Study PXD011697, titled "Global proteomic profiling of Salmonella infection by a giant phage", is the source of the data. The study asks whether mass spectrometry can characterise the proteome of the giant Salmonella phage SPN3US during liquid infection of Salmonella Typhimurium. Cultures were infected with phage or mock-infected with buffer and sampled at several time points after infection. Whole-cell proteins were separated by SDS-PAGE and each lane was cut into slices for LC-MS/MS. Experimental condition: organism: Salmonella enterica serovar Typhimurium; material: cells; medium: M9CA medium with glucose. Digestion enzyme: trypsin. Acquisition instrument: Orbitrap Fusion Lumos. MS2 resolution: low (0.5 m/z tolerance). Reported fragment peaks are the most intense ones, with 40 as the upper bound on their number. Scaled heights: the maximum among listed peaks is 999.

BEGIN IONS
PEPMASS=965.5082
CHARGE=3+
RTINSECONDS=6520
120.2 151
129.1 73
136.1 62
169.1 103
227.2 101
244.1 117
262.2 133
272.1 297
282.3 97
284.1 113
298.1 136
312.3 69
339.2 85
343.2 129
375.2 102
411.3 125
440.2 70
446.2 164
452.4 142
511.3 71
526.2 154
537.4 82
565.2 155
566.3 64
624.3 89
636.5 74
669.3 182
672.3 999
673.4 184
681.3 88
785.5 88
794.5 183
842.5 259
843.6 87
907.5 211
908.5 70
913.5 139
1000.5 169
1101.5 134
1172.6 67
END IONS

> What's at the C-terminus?
The residue is lysine (K).

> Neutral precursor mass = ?
Subtract 1.00728 from the m/z and multiply the result by 3: 2893.503 Da.

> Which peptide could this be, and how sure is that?
DGVAPALGLLPLGTANDFATSAGIPEALDK, 99%

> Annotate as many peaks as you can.
672.3 y6
272.1 b3
842.5 y8
907.5 b10
673.4 y6 M+1
794.5 b9
1000.5 y10
446.2 y4
120.2 imm(F)
913.5 y9
1101.5 y11
262.2 y2
343.2 b4
244.1 a3 or y2-H2O
375.2 y3
624.3 b7
681.3 b8
785.5 y7
843.6 y8 M+1
129.1 y1-H2O
511.3 b6
908.5 b10 M+1
440.2 b5
1172.6 y12

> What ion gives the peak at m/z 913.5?
At m/z 913.5: y9, corresponding to the last 9 residues (AGIPEALDK), charge 1+.

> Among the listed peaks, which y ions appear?
y2, y3, y4, y6, y7, y8, y9, y10, y11 and y12.

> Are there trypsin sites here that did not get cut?
It has none.